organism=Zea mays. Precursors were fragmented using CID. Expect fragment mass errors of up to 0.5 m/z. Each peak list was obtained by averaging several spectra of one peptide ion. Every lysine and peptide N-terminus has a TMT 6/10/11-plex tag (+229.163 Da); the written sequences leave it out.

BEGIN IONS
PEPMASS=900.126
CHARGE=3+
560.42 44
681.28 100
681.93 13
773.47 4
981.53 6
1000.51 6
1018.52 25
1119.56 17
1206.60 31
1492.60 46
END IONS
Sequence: TYPEEMIQTGISTIDVMNSIAR
Reliability: 0.60
Could also be: -
Annotation:
m/z 1492.60: b11
m/z 560.42: y5 or y10++
m/z 1206.60: y11
m/z 1018.52: y9
m/z 1119.56: y10
m/z 1000.51: y9-H2O
m/z 773.47: y7-NH3